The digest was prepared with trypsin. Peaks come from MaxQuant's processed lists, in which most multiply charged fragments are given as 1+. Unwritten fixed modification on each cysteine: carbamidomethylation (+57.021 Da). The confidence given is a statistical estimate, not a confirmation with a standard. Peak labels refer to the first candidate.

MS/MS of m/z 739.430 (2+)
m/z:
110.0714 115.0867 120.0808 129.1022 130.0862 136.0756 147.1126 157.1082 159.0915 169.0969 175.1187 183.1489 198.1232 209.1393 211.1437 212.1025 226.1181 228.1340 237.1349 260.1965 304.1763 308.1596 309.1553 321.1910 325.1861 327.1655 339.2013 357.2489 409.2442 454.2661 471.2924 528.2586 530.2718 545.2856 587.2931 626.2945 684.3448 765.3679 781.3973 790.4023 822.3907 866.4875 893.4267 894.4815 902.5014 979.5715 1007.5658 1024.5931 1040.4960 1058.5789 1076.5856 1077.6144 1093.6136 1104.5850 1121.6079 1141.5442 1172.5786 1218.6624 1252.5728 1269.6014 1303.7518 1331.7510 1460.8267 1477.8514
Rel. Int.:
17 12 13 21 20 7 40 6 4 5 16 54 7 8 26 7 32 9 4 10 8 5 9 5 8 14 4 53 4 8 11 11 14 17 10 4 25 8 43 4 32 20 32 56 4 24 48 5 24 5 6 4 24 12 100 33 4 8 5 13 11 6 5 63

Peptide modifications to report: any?
No modifications to list.

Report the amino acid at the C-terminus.
K, that is, lysine.

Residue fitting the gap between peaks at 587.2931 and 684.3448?
The interval measures 97.0517 and matches proline (P), residue mass 97.0528.

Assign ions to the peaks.
147.11: y(1)
260.20: y(2)
357.25: y(3)
471.29: y(4)
304.18: b(2)
530.27: b(4)
587.29: b(5)
684.34: b(6)
781.40: b(7)
894.48: b(8)
1007.57: b(9)
1121.61: b(10)
1218.66: b(11)
1331.75: b(12)
129.10: y(1)-H2O
130.09: y(1)-NH3
454.27: y(4)-NH3
1104.59: b(10)-NH3
866.49: a(8)
979.57: a(9)
1093.61: a(10)
1303.75: a(12)
1477.85: prec
183.15: PL-CO internal
211.14: PL internal
212.10: NP internal
228.13: LN internal
325.19: LNP internal
120.08: imm F

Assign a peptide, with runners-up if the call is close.
1. RFPEGPPLLNPIK [firm]

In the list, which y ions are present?
y1, y2, y3 and y4.

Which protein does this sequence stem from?
Exosome RNA helicase MTR4 (LOC126911517, A0A2H1V9T2, Spodoptera frugiperda), residues 757 to 769.

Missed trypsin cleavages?
1, located after R1.